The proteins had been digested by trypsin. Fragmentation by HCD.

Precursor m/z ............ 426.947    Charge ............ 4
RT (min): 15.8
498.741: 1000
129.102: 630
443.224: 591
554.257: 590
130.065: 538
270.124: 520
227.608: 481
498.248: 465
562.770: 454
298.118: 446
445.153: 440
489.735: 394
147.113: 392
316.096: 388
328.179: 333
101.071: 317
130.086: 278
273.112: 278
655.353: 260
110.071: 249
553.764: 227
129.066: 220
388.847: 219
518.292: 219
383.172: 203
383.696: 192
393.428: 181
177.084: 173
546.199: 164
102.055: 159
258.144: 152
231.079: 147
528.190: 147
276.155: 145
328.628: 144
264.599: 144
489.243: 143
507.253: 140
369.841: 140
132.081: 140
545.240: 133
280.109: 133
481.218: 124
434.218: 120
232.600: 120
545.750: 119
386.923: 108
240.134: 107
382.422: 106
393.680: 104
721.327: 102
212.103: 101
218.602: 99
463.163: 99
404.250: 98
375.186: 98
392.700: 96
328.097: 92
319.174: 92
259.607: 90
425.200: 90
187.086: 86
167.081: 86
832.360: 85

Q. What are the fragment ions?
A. y8-NH3 2+ = 498.741; y1-H2O = 129.102; y7 2+ = 443.224; y8-H2O 2+ = 498.248; y9-NH3 2+ = 562.770; b2-H2O = 298.118; b3-H2O = 445.153; y1 = 147.113; y5 2+ = 328.179; Q immonium = 101.071; y1-NH3 = 130.086; y5 = 655.353; H immonium = 110.071; y4 = 518.292; y6-H2O 2+ = 383.696; b4-H2O = 546.199; a1 = 102.055; y2-H2O = 258.144; y2 = 276.155; y8 2+ = 507.253; y7-H2O 2+ = 434.218; b3 = 463.163; y3 = 404.250; y6 2+ = 392.700; y5-H2O 2+ = 319.174

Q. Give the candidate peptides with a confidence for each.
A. EWM(+15.99)TQQTEHNKEK
Confidence in the match: 99%